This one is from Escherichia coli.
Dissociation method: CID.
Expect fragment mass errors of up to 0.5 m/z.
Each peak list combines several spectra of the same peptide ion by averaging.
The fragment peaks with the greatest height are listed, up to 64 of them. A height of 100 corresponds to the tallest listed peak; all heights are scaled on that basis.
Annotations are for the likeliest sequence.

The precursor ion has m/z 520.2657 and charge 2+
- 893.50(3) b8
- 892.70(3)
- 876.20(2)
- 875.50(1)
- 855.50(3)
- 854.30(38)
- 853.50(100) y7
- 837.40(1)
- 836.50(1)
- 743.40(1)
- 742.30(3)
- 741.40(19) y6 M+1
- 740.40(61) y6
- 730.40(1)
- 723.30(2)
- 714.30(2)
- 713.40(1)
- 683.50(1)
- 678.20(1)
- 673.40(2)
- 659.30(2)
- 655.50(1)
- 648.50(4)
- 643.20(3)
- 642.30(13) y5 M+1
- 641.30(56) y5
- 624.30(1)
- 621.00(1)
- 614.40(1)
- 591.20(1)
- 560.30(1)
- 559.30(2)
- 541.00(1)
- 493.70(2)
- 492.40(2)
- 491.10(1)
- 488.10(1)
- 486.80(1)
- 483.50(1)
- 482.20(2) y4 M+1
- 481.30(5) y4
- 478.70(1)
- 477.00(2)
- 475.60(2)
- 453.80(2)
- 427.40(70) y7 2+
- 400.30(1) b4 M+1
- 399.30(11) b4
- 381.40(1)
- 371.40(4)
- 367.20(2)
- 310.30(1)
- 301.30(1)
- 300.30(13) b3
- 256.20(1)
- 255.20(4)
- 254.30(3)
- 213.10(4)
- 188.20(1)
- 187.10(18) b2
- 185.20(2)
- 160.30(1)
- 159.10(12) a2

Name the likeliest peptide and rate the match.
SVIVC(cam)NGYK (confidence 0.99)

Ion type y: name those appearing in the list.
y4, y5, y6 and y7.

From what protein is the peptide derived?
Biosynthetic arginine decarboxylase (speA, P21170), residues 167 to 175.

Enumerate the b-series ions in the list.
b2, b3, b4 and b8.

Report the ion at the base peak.
m/z 853.50 is labelled y7, which refers to the last 7 residues (IVCNGYK), charge 1+.